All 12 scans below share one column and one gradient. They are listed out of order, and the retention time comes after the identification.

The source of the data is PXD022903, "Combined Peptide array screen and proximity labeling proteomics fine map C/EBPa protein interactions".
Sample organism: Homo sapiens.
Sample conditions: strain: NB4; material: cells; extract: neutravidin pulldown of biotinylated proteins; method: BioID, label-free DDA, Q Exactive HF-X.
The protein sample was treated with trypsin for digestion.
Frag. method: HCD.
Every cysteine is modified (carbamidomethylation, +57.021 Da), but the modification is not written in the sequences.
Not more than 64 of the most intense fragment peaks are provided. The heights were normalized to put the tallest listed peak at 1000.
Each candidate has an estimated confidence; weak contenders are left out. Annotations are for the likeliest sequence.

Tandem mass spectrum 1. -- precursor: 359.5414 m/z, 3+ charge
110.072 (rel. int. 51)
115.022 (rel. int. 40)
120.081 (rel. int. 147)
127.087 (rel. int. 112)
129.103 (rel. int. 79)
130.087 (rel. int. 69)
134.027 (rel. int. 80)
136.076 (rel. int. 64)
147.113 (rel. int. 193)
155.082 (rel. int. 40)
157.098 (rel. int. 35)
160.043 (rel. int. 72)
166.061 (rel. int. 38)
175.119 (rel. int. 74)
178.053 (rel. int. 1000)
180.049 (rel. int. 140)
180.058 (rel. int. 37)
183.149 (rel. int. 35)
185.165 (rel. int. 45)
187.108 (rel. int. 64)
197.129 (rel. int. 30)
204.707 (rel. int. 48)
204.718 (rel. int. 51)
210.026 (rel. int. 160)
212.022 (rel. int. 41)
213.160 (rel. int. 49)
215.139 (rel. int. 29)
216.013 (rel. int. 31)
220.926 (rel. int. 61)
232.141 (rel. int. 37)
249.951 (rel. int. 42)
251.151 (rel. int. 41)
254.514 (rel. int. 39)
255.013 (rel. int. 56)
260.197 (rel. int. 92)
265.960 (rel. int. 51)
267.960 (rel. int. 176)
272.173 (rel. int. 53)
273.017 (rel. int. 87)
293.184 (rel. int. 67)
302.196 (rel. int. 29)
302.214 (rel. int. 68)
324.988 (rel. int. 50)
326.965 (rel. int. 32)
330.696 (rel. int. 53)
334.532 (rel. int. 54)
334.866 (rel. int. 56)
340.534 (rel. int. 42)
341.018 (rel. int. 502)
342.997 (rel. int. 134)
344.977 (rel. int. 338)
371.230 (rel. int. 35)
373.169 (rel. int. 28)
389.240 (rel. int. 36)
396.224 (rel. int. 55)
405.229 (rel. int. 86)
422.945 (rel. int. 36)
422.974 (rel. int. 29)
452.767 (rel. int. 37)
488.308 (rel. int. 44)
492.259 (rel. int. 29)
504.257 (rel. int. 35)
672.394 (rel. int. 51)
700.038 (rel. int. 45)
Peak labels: y1 147.113 | y2 260.197 | y3 389.240 | y4 488.308 | y5²⁺ 293.184 | y6 672.394 | y9³⁺ 340.534 | b2 155.082 | b4 405.229 | b5 492.259 | y1-H2O 129.103 | y1-NH3 130.087 | y3-H2O 371.230 | y7-H2O²⁺ 396.224 | y8-H2O²⁺ 452.767 | a2 127.087 | imm. H 110.072
Candidate sequences:
- GPIHSPVELK | 99%
Eluted at 38.2 min

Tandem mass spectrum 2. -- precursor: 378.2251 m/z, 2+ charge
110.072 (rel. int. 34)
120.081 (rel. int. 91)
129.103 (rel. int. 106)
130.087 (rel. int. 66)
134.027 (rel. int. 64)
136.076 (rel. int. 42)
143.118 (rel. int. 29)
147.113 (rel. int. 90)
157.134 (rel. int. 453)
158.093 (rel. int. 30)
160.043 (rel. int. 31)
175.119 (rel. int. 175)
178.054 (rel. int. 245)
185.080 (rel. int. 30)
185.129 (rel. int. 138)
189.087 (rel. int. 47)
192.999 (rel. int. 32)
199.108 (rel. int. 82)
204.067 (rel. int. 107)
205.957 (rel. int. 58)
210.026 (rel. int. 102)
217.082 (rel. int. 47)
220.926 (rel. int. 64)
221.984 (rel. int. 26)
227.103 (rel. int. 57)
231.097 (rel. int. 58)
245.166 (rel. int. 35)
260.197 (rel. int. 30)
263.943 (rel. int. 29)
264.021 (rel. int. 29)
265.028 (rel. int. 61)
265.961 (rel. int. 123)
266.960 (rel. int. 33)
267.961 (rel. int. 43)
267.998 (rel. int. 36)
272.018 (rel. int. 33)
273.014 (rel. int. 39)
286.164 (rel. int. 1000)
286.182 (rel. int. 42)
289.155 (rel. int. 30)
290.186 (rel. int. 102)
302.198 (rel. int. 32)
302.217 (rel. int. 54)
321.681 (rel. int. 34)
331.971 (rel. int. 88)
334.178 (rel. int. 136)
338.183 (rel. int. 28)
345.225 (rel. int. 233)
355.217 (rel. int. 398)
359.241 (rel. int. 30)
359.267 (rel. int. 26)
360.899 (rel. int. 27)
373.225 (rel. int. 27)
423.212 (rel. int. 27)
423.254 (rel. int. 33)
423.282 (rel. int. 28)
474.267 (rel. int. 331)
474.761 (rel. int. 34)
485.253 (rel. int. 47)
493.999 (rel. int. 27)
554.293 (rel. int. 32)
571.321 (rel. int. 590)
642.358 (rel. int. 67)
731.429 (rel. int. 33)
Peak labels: y1 175.119 | y3 345.225 | y4 474.267 | y5 571.321 | y5²⁺ 286.164 | y6 642.358 | y6²⁺ 321.681 | b2 185.129 | y1-NH3 158.093 | y5-NH3 554.293 | a2 157.134 | internal PE-CO 199.108 | internal PE 227.103
Candidate sequences:
- LAPEGLR | 98%
Eluted at 25.7 min

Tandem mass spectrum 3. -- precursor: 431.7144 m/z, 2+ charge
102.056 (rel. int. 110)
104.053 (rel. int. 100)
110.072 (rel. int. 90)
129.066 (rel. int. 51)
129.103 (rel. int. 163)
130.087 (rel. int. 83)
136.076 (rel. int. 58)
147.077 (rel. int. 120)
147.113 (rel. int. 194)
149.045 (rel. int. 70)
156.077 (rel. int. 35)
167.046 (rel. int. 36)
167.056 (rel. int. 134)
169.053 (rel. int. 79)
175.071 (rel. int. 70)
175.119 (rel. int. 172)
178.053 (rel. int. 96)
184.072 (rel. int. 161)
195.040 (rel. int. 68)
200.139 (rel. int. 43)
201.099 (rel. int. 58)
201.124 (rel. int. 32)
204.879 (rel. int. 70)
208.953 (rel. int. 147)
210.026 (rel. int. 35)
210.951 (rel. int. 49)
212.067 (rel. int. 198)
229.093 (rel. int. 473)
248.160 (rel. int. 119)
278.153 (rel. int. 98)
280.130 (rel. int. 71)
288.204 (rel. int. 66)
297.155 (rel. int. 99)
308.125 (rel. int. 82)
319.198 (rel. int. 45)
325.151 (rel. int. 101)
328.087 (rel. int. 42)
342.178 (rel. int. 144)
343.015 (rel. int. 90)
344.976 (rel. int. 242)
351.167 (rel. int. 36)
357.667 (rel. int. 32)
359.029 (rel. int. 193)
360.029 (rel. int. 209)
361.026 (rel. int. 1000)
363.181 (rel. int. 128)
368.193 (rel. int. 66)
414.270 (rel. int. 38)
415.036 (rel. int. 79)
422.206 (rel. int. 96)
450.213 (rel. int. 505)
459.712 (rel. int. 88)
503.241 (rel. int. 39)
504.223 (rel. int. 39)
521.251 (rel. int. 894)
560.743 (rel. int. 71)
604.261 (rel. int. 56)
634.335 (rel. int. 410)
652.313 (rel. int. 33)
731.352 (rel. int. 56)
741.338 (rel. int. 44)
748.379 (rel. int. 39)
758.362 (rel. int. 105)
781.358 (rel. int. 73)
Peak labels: y1 175.119 | y3 363.181 | y4 450.213 | y5 521.251 | y6 634.335 | y7 748.379 | b2 229.093 | b3 342.178 | y5-H2O 503.241 | y5-NH3 504.223 | y7-NH3 731.352 | b2-NH3 212.067 | b3-NH3 325.151 | a2 201.099 | imm. M 104.053
Candidate sequences:
- NNLASGMR | 99%
Eluted at 15.2 min

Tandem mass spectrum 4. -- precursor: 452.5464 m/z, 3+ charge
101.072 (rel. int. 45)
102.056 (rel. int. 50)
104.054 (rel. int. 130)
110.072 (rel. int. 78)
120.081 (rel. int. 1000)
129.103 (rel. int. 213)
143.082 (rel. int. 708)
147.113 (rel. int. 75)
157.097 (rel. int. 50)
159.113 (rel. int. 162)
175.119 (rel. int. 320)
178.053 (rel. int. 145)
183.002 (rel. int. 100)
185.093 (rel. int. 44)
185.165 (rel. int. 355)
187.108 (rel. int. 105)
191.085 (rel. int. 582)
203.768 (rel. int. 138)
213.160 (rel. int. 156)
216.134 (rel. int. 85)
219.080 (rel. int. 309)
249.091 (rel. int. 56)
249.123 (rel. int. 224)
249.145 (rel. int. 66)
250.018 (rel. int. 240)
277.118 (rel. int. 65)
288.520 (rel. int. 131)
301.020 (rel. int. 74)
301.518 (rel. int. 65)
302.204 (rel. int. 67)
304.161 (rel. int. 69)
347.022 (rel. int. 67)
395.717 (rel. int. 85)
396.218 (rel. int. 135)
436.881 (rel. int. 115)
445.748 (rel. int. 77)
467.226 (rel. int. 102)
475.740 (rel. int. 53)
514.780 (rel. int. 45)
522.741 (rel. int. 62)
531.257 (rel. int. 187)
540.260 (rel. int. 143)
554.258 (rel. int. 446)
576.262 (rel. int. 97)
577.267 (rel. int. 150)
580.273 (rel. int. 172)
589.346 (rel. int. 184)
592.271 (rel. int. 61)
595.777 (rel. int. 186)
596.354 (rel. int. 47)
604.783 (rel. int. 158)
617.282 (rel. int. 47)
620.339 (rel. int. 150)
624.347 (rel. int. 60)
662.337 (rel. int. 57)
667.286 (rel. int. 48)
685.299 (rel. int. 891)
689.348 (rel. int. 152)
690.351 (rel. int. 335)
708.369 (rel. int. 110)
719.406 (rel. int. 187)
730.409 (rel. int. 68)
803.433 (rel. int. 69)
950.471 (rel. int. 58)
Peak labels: y1 175.119 | y2 304.161 | y4 580.273 | y5 708.369 | y7 950.471 | y7²⁺ 475.740 | y8²⁺ 540.260 | y9²⁺ 604.783 | b2 277.118 | y5-H2O 690.351 | y7-NH3²⁺ 467.226 | y8-H2O²⁺ 531.257 | y9-H2O²⁺ 595.777 | a2 249.123 | imm. Q 101.072 | imm. E 102.056 | imm. F 120.081
Candidate sequences:
- FEENQKEFER | 99%
Eluted at 23.7 min

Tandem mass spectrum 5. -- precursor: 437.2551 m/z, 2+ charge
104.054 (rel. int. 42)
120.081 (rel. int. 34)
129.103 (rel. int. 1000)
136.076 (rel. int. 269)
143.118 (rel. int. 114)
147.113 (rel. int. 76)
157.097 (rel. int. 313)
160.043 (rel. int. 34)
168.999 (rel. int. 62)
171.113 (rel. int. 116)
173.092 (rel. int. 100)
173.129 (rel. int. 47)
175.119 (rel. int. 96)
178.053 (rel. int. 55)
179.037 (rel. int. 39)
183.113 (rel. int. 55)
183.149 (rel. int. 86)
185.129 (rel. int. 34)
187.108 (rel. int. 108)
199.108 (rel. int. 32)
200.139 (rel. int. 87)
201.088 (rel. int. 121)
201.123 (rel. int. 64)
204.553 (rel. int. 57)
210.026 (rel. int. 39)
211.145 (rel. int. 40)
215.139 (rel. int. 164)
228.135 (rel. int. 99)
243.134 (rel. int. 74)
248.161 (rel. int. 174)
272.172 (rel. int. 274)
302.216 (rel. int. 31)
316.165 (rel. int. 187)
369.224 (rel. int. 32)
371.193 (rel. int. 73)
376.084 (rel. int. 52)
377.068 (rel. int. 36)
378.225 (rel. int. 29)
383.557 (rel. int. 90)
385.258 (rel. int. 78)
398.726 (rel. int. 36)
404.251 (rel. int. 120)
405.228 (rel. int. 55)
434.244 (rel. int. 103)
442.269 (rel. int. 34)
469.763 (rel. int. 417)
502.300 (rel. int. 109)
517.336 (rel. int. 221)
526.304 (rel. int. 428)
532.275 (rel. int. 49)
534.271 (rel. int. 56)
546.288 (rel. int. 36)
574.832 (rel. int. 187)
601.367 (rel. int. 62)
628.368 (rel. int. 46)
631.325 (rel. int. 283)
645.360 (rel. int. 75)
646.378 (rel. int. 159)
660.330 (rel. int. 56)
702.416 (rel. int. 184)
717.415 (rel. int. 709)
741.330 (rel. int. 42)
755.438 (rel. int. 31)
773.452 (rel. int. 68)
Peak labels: y1 147.113 | y2 248.161 | y4 404.251 | y5 517.336 | y6 646.378 | y7 717.415 | b2 157.097 | b3 228.135 | y6-H2O 628.368 | a2 129.103 | a3 200.139 | internal AELG 371.193
Candidate sequences:
- GVAELGVTK | 99%
Eluted at 31.8 min

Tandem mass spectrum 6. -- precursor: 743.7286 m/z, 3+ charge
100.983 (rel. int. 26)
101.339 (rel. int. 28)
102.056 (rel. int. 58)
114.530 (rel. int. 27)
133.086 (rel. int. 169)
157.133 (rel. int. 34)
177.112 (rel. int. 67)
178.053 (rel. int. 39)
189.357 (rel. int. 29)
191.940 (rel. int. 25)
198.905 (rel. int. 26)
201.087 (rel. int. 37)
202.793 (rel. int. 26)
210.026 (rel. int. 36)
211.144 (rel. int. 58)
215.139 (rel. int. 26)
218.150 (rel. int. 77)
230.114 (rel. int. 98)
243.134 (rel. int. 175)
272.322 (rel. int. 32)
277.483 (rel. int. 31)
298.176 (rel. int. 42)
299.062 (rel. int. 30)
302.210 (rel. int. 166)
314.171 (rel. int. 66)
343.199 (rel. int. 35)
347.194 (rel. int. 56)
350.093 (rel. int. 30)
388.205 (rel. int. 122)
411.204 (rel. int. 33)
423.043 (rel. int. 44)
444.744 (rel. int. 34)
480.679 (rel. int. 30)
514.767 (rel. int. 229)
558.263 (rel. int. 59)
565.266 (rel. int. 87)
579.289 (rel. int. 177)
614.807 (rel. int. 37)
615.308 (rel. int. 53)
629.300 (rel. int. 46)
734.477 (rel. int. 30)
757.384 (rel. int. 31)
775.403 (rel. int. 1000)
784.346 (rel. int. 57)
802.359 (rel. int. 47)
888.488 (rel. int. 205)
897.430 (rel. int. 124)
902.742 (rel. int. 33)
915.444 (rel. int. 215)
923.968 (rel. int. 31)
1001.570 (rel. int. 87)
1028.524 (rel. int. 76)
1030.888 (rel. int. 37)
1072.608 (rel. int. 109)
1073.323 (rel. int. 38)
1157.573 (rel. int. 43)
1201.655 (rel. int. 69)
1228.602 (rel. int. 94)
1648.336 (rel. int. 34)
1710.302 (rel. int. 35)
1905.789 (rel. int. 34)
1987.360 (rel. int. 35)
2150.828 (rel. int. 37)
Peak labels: y2 218.150 | y3 347.194 | y5 565.266 | y7 775.403 | y7²⁺ 388.205 | y8 888.488 | y8²⁺ 444.744 | y9 1001.570 | y10 1072.608 | y11 1201.655 | b2 230.114 | b3 343.199 | b7 802.359 | b8 915.444 | b9 1028.524 | b10 1157.573 | b11 1228.602 | b7-H2O 784.346 | b8-H2O 897.430 | internal EA 201.087 | internal LP 211.144 | internal LE-CO 215.139 | internal LE 243.134 | internal PLS 298.176 | internal IEA 314.171 | internal PLSME 558.263 | internal PLSMEA 629.300 | imm. E 102.056
Candidate sequences:
- TQLEQDSIIEALLPLSMEAK | 99%
Eluted at 97.8 min

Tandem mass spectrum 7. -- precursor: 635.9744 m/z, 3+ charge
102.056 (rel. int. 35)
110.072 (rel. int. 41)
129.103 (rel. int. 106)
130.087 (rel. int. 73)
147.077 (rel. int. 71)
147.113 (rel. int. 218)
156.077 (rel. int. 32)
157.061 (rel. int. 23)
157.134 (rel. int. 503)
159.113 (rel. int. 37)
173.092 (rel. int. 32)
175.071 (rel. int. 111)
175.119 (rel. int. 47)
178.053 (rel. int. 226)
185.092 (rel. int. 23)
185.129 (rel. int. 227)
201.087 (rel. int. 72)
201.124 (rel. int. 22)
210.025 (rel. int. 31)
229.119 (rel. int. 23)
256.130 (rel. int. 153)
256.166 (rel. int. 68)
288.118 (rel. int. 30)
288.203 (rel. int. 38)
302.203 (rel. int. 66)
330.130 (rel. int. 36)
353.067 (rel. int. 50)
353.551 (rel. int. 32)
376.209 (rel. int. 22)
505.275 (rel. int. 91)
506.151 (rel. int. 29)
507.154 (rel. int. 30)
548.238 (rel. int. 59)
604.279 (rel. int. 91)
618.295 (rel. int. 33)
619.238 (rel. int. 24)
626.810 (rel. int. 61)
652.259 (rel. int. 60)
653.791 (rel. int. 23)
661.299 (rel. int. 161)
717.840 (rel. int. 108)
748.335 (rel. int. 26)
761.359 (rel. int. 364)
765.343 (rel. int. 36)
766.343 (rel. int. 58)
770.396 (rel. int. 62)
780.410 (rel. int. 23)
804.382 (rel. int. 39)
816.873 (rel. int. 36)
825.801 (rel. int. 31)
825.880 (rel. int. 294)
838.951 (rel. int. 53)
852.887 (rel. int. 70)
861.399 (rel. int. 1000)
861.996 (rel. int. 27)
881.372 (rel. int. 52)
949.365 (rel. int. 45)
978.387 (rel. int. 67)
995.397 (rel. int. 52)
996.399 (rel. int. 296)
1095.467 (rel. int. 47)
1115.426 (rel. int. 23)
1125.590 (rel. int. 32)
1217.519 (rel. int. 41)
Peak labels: y1 175.119 | y5 505.275 | y8 804.382 | y11²⁺ 604.279 | y12²⁺ 661.299 | y13²⁺ 717.840 | y14²⁺ 761.359 | y15²⁺ 825.880 | y16²⁺ 861.399 | b2 185.129 | b3 256.166 | y15-H2O²⁺ 816.873 | y16-NH3²⁺ 852.887 | a2 157.134 | internal AT 173.092 | internal PS 185.092 | internal AE 201.087 | internal SL 201.124 | internal AES 288.118 | imm. E 102.056
Candidate sequences:
- AIAESLNSCRPSDASATR | 99%
Eluted at 32.9 min

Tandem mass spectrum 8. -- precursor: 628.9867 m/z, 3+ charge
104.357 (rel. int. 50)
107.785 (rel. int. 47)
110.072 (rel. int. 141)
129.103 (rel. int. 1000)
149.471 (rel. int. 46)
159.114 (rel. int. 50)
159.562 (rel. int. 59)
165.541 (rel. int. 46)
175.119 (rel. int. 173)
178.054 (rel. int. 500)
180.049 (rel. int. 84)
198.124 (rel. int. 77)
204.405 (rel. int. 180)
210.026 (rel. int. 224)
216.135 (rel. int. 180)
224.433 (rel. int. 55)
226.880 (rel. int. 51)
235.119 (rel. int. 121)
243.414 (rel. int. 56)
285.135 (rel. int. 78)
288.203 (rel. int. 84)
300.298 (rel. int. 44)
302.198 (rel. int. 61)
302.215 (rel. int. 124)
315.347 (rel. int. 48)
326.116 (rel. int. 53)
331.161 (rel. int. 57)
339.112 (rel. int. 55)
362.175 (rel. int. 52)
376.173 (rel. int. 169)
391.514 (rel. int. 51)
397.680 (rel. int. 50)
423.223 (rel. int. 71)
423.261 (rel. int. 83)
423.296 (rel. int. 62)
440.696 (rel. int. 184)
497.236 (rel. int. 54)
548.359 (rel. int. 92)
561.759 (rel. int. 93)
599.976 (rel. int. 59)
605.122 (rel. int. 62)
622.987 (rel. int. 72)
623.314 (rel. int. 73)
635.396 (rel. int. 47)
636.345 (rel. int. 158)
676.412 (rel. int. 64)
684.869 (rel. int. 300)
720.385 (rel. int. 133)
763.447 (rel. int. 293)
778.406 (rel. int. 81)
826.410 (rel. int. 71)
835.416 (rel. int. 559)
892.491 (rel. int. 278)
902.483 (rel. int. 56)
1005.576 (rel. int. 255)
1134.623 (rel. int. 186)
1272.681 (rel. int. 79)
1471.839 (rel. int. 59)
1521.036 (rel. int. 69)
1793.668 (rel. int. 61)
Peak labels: y1 175.119 | y2 288.203 | y4 548.359 | y5 676.412 | y6 763.447 | y7 892.491 | y8 1005.576 | y9 1134.623 | y10²⁺ 636.345 | y11²⁺ 684.869 | y12²⁺ 720.385 | y14²⁺ 835.416 | y15³⁺ 599.976 | b2 216.135 | b3 331.161 | b7²⁺ 376.173 | b8²⁺ 440.696 | b9²⁺ 497.236 | b10²⁺ 561.759 | y14-H2O²⁺ 826.410 | b2-H2O 198.124 | parent-H2O³⁺ 622.987 | parent-NH3³⁺ 623.314 | internal PH 235.119 | imm. H 110.072
Candidate sequences:
- SKDDAPHELESQFILR | 99%
Eluted at 63.3 min

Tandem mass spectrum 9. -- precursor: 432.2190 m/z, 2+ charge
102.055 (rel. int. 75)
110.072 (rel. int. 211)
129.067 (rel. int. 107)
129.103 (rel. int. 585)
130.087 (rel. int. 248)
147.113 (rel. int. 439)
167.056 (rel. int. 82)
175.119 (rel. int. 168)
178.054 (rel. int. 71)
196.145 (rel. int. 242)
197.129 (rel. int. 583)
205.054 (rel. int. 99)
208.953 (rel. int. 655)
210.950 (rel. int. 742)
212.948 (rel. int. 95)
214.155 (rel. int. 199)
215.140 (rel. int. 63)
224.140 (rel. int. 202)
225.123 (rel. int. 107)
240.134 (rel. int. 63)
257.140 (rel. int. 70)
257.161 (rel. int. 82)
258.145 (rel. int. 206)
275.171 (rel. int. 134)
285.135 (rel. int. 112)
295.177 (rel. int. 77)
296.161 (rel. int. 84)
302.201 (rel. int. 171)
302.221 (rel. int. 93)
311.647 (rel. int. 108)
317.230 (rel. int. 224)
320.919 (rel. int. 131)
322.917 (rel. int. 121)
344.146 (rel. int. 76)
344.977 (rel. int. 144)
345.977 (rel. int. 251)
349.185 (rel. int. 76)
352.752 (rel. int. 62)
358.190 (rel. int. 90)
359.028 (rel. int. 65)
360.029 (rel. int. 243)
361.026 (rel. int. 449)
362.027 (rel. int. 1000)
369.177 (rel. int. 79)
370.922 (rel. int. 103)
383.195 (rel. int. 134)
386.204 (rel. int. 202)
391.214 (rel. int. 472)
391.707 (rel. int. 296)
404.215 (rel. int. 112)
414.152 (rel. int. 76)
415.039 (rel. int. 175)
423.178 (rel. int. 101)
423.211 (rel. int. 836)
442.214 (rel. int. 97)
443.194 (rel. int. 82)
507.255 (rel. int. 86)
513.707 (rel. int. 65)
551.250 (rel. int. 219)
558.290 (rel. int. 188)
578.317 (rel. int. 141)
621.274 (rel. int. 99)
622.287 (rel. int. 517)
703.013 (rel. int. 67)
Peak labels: y1 147.113 | y2 275.171 | y3 404.215 | y4 551.250 | y5 622.287 | y5²⁺ 311.647 | y1-H2O 129.103 | y1-NH3 130.087 | y2-H2O 257.161 | y2-NH3 258.145 | y3-H2O 386.204 | y5-CH4SO 558.290 | b2-H2O 224.140 | b2-NH3 225.123 | b3-H2O 295.177 | b3-NH3 296.161 | b4-H2O 442.214 | b4-NH3 443.194 | a2 214.155 | parent-H2O²⁺ 423.211 | imm. E 102.055
Candidate sequences:
- QLAM[Oxidation]EQK | 99%
Eluted at 7.8 min

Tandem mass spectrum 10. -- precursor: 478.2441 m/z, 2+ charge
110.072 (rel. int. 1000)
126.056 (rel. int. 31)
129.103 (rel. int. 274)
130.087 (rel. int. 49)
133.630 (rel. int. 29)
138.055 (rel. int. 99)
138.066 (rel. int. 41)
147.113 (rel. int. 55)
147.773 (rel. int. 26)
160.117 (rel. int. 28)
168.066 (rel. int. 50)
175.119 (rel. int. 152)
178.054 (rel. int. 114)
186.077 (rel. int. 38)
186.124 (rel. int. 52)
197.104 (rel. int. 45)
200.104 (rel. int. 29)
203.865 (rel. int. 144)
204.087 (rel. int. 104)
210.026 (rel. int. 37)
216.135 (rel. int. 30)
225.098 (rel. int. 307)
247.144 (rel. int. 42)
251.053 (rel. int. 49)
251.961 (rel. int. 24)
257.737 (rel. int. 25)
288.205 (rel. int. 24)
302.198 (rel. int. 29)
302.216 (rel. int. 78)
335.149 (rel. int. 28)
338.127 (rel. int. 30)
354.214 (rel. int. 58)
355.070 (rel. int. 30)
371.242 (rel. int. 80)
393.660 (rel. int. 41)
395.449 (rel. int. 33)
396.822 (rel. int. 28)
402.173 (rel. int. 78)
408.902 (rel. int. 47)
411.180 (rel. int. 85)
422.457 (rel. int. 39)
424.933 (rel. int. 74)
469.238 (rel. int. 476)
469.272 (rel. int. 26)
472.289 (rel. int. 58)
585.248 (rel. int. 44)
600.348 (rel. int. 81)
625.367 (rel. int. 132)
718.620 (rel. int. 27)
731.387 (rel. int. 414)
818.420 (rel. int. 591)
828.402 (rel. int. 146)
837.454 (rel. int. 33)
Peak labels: y1 175.119 | y3 371.242 | y4 472.289 | y5 600.348 | y6 731.387 | y7 818.420 | b2 225.098 | b5 585.248 | y3-NH3 354.214 | b3-H2O 338.127 | a2 197.104 | parent-H2O²⁺ 469.238 | imm. H 110.072
Candidate sequences:
- HSMQTPVR | 99%
Eluted at 10.6 min

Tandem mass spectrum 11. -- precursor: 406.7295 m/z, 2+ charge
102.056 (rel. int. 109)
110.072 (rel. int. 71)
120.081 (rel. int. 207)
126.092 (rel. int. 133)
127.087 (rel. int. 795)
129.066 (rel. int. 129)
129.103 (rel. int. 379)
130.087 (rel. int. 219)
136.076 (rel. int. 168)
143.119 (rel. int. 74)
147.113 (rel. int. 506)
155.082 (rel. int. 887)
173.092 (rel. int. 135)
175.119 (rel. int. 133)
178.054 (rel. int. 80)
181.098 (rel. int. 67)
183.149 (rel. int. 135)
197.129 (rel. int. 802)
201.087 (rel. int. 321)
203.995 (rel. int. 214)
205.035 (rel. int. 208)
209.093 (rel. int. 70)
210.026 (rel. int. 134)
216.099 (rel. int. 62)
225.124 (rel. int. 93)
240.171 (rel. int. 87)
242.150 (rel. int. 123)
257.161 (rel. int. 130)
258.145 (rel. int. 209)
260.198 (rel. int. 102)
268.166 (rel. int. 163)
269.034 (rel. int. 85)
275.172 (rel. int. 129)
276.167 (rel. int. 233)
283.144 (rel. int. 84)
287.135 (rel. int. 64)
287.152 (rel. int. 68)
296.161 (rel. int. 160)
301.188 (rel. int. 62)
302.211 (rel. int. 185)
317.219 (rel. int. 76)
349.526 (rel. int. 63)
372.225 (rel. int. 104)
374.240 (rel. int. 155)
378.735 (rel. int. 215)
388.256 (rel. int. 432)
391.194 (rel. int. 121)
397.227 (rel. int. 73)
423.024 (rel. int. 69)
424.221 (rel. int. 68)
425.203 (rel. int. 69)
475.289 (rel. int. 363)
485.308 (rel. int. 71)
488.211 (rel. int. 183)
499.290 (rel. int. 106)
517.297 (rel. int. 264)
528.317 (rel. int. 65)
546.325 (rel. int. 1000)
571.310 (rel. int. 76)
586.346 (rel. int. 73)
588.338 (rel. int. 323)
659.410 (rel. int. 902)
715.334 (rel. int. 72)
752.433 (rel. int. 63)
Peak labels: y1 147.113 | y2 260.198 | y3 388.256 | y4 517.297 | y5 588.338 | b2 225.124 | b3 296.161 | b4 425.203 | y1-H2O 129.103 | y1-NH3 130.087 | y4-H2O 499.290 | y5-NH3 571.310 | a2 197.129 | a3 268.166 | imm. E 102.056
Candidate sequences:
- [Gln->pyro-Glu]-QLAEQIK | 99%
Eluted at 24.6 min

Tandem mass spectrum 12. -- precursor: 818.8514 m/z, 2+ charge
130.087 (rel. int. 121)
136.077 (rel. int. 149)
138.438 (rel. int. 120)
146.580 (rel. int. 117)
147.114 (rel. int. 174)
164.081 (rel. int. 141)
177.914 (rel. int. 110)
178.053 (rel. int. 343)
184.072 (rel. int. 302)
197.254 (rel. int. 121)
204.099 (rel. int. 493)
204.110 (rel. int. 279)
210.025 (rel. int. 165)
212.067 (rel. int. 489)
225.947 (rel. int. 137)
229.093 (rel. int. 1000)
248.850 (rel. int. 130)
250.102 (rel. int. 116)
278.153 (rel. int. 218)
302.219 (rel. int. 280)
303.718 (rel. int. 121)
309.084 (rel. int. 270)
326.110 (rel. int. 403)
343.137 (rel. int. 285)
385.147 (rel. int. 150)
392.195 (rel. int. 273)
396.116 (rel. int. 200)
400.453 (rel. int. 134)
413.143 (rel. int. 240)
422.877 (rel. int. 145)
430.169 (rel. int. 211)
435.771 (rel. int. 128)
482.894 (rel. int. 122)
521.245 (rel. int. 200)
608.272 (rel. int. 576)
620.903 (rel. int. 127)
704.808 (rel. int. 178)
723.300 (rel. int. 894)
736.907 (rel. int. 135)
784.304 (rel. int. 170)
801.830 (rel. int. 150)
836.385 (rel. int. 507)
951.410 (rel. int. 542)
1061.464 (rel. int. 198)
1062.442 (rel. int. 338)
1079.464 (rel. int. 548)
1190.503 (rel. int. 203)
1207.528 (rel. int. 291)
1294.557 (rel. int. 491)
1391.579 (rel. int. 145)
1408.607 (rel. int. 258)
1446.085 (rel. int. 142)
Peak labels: y1 147.114 | y2 278.153 | y3 392.195 | y4 521.245 | y5 608.272 | y6 723.300 | y7 836.385 | y8 951.410 | y9 1079.464 | y10 1207.528 | y11 1294.557 | y12 1408.607 | y12²⁺ 704.808 | b2 229.093 | b3 343.137 | b4 430.169 | y1-NH3 130.087 | y9-H2O 1061.464 | y9-NH3 1062.442 | y10-NH3 1190.503 | y12-NH3 1391.579 | b2-NH3 212.067 | b3-NH3 326.110 | b4-NH3 413.143
Candidate sequences:
- NNNSQQDIDSENMK | 99%
Eluted at 18.0 min